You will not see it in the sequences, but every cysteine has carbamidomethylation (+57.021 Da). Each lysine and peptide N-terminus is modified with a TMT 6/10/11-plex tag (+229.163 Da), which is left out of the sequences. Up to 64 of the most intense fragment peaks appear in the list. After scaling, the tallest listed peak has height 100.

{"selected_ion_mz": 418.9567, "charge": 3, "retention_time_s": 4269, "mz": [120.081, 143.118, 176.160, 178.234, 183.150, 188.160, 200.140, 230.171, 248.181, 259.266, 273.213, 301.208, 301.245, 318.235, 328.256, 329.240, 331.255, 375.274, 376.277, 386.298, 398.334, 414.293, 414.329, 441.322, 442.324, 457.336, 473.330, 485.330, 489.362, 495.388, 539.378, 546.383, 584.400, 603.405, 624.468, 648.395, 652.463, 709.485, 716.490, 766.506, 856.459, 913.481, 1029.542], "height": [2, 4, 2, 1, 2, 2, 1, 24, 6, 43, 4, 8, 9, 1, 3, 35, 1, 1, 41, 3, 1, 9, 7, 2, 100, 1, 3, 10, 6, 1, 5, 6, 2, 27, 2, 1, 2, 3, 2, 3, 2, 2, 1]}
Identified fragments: 442.324 b2; 376.277 y1; 329.240 b1; 603.405 y4; 230.171 intact tag; 301.245 a1; 414.329 a2; 546.383 y3; 489.362 y2; 539.378 b3; 766.506 b6; 709.485 b5; 624.468 a4; 652.463 b4; 716.490 y5
Candidate: VLPIGGLK
Match probability: 0.99
Other candidates: none
Mods: only the fixed ones
Elemental formula: C54[13C]8H109N11[15N]2O13
Theoretical neutral mass: 1253.8477 Da
Share of listed intensity explained: 69%
Bonds covered: 7 of 7
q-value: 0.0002
From protein: Lon protease 1 (lon1, P37945)
Protein's organism: Bacillus subtilis
Measured neutral mass: 1253.848 Da

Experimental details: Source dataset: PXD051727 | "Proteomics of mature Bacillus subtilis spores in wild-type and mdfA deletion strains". The sample was prepared from Bacillus subtilis PY79. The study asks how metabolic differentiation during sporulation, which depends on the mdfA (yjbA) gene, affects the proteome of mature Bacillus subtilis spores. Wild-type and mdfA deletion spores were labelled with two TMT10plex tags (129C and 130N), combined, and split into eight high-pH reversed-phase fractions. Recorded for this sample: strain: PY79; material: mature spores; extract: high pH reversed-phase peptide fraction; fraction: 8. Enzyme: trypsin. Which instrument? Orbitrap Fusion.